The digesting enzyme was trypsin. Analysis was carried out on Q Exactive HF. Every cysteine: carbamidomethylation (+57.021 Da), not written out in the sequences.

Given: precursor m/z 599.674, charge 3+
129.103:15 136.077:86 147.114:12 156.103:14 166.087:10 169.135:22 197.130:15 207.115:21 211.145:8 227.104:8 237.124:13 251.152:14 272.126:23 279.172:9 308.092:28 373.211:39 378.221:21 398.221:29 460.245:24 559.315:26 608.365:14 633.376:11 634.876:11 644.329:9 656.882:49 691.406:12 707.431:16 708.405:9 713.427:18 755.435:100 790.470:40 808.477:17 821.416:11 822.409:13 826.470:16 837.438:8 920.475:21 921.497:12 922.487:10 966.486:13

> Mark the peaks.
m/z 147.114: y1 +K
m/z 373.211: y3 +PE
m/z 460.245: y4 +S
m/z 559.315: y5 +V
m/z 755.435: y7 +PV
m/z 378.221: y7²⁺
m/z 826.470: y8 +A
m/z 251.152: b2 +IH
m/z 398.221: b3 +F
m/z 608.365: b5 +PL
m/z 707.431: b6 +V
m/z 808.477: b7 +T
m/z 129.103: y1-H2O
m/z 790.470: b7-H2O
m/z 169.135: PV-CO internal
m/z 197.130: PV internal
m/z 211.145: PL internal
m/z 227.104: PE internal
m/z 136.077: immonium Y

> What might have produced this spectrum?
IHFPLVTYAPVVSPEK
Conf.: 99%

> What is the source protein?
Tubulin alpha chain (A0A4D5S263, Ixodes scapularis), residues 301 to 316; the same sequence is also encoded elsewhere (other genes: 1).